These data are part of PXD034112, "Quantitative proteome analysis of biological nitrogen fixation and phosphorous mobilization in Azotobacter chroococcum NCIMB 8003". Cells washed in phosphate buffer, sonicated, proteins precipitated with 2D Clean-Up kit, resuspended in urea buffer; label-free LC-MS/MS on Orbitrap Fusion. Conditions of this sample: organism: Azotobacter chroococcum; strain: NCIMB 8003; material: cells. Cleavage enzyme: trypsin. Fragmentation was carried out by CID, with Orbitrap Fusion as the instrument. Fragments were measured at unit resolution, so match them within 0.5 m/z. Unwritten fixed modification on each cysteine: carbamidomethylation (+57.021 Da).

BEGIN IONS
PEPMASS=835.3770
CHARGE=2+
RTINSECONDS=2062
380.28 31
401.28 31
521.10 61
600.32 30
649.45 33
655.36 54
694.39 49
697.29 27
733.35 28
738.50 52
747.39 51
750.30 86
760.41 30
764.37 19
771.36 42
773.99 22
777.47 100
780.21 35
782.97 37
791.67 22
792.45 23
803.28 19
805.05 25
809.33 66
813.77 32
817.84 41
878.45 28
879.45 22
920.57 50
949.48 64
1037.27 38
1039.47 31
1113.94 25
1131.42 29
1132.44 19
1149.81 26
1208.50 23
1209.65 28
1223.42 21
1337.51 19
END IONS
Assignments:
| m/z | ion |
|---|---|
| 521.10 | y5 |
| 649.45 | y6 |
| 733.35 | y7-NH3 or y15²⁺ |
| 750.30 | y7 |
| 764.37 | a9 |
| 792.45 | b9 |
| 878.45 | y8 |
| 920.57 | b10 |
| 949.48 | y9 |
| 1131.42 | b12-H2O |
| 1132.44 | b12-H2O+i |
| 1208.50 | y12 |
Best hit: GM[Oxidation]GSLGAMAQTQGSSDR (confidence 0.45); or GMGSLGAM[Oxidation]AQTQGSSDR (confidence 0.40)
Positional isomers that this scan does not fully resolve.